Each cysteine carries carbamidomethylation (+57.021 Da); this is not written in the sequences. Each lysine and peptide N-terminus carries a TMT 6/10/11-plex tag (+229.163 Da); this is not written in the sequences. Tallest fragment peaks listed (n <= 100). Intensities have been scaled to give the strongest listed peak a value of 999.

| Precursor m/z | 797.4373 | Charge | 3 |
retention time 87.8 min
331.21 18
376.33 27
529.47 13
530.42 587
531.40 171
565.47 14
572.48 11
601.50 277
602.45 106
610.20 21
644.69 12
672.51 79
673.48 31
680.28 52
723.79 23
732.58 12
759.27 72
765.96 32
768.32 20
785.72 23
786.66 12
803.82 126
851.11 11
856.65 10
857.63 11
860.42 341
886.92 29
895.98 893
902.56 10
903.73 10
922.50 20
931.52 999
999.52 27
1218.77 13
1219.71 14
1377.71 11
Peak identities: 376.33 y1 +K, 530.42 y3 +PG, 601.50 y4 +A, 672.51 y5 +A, 785.72 y6 +L, 856.65 y7 +A, 673.48 b5, 902.56 b8 +ASA, 1218.77 b12, 610.20 b12^2+, 803.82 b17^2+, 860.42 b18^2+ +L, 531.40 y3 iso1, 602.45 y4 iso1, 786.66 y6 iso1
Ranked matches:
* TPSASASASSAASASAALAAPGK: 90%
Molecular formula: C95[13C]8H174N26[15N]2O36 | Monoisotopic mass: 2389.2855 Da | Matched intensity: 44% | Bond coverage: 9 of 22 | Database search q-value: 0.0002 | Species: Homo sapiens | Precursor neutral mass: 2389.290 Da

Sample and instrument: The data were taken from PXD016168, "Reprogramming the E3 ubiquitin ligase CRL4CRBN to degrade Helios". The origin of the sample is Homo sapiens. Recorded for this sample: run type: fraction series; strain: Jurkat; material: cells; health: T-cell acute lymphoblastic leukemia cell line; time: 4 hours; tmt channels: vehicle (DMSO) x3, ALV1 1 µM, ALV2 1 µM; fraction: 19. The proteins underwent trypsin digestion. Tandem mass spectra were obtained on Orbitrap Fusion Lumos by means of CID fragmentation. The fragment scans are low resolution (about ±0.5 m/z).